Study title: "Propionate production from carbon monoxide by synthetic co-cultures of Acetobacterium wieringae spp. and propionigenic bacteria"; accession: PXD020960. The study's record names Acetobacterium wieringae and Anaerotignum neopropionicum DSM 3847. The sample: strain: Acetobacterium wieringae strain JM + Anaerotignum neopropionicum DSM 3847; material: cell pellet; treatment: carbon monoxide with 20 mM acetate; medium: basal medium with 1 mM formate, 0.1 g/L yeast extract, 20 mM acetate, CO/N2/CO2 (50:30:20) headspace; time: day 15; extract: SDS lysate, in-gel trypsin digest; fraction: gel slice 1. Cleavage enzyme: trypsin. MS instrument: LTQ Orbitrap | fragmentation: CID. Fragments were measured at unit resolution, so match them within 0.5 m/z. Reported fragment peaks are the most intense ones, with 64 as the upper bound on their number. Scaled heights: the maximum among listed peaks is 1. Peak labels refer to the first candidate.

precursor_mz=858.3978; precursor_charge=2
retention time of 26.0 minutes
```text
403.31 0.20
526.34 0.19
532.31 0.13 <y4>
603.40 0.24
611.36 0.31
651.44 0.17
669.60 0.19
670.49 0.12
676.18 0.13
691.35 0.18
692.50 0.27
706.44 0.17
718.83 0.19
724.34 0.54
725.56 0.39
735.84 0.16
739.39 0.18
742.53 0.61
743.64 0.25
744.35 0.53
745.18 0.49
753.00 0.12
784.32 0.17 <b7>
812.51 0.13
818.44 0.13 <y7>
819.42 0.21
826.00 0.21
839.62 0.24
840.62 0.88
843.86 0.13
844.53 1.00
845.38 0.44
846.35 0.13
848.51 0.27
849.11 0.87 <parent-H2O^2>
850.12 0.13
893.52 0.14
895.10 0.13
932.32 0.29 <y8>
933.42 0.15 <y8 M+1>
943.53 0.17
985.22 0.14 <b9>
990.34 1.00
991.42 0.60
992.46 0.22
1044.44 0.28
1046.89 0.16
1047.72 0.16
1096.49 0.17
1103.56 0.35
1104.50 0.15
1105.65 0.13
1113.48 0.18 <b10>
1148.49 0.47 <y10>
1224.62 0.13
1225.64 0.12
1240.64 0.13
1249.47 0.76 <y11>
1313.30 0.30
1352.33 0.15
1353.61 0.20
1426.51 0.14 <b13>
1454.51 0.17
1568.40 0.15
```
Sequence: GYFVTTDNSQAEIDR 0.99
Theoretical neutral mass: 1714.7798 Da
Precursor error: +0.7 ppm
Explained intensity: 19%
Bond coverage: 8 of 14
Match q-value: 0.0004
Protein match: Ig domain-containing protein (FXB42_07885, A0A5D0WN88)
Organism: Acetobacterium wieringae